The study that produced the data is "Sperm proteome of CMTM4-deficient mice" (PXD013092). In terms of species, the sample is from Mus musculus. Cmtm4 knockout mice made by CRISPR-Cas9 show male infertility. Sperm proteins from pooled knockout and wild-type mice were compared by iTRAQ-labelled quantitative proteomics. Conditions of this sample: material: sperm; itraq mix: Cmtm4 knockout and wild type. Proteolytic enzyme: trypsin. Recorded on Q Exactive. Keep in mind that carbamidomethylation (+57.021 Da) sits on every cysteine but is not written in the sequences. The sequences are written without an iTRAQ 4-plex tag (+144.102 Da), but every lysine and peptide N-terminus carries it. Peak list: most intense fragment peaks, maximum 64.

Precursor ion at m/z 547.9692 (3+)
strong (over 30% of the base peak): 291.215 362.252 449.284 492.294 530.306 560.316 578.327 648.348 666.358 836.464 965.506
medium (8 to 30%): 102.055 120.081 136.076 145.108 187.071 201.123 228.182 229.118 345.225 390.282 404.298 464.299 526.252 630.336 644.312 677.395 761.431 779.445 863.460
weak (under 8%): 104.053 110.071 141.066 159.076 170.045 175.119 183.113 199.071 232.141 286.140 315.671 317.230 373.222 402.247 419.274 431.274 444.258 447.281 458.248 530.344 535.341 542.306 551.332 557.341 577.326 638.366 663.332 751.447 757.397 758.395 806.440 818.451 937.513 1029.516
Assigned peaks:
- 291.22: y1 +K
- 362.25: y2 +A
- 449.28: y3 +S
- 578.33: y4 +E
- 677.40: y5 +V
- 806.44: y6 +E
- 863.46: y7 +G
- 232.14: b1 +S
- 345.23: b2 +L
- 492.29: b3 +F
- 666.36: b5 +SS
- 779.45: b6 +I
- 836.46: b7 +G
- 965.51: b8 +E
- 431.27: y3-H2O
- 560.32: y4-H2O
- 648.35: b5-H2O
- 761.43: b6-H2O
- 818.45: b7-H2O
- 317.23: a2
- 464.30: a3
- 638.37: a5
- 751.45: a6
- 937.51: a8
- 141.07: int. SA-H2O
- 159.08: int. SA
- 183.11: int. SI-H2O
- 187.07: int. GE
- 201.12: int. SI
- 229.12: int. EV
- 286.14: int. GEV
- 102.06: immonium E
- 120.08: immonium F
- 145.11: cleaved tag
Suggested sequence: SLFSSIGEVESAK (very strong)
Precursor error: -0.4 ppm | Intensity explained: 77% | Backbone bonds with an ion: 11 of 12 | Source protein: ELAV-like protein 1 (Elavl1, P70372) | Taxon: Mus musculus | Measured neutral mass: 1640.886 Da | Order not fixed by the main ion series: none